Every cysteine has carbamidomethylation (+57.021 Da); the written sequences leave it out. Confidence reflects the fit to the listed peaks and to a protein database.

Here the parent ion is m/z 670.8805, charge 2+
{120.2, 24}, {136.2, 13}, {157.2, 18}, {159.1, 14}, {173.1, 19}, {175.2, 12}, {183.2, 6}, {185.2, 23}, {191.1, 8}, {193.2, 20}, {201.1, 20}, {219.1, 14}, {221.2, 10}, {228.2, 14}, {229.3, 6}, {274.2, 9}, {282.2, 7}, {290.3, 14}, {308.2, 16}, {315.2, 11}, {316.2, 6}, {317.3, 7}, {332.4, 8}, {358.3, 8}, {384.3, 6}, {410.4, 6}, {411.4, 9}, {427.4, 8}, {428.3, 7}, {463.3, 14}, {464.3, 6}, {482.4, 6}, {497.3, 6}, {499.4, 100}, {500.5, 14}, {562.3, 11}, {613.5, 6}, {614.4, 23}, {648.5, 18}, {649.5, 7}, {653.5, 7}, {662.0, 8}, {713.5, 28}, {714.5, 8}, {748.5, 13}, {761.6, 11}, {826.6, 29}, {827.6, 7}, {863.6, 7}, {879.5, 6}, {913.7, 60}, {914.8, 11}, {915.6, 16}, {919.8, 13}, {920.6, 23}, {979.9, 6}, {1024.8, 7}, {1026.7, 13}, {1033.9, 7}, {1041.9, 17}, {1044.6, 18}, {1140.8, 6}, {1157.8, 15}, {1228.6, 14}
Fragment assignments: {"y1-H2O": 157.2, "a2": 173.1, "y1": 175.2, "b2-H2O": 183.2, "b2": 201.1, "y2": 274.2, "b3-H2O": 282.2, "y3-H2O": 384.3, "b4-H2O": 410.4, "b4-NH3": 411.4, "y4-NH3": 482.4, "b5-H2O": 497.3, "y4": 499.4, "y4 isotope": 500.5, "y5": 614.4, "precursor-H2O++": 662.0, "y6": 713.5, "y6 isotope": 714.5, "y7": 826.6, "y7 isotope": 827.6, "y8": 913.7, "y8 isotope": 914.8, "y9-NH3": 1024.8, "y9": 1041.9, "y10": 1140.8}
Best match: LSVQSLVDPQVR
Confidence in the match: 99%
Chemical formula: C58H101N17O19
Monoisotopic mass: 1339.7460 Da
Explained intensity: 49%
Bond coverage: 9 of 11
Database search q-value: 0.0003
Protein: DUF4403 family protein (DR_2599, Q9RR95)
Taxon: Deinococcus radiodurans
Residues whose order the peaks leave open: L1-S2, P9-Q10

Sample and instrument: The sample is from Deinococcus radiodurans R1 = ATCC 13939 = DSM 20539. Recorded for this sample: strain: R1 (ATCC 13939); material: whole-cell lysate; genotype: wild type; treatment: 8-oxoG-modified RNA bait; medium: TGY; time: harvested at OD600 0.8; extract: RNA affinity pull-down eluate. The digestion used trypsin. Method used for fragmentation: HCD. The fragment scans are low resolution (about ±0.5 m/z).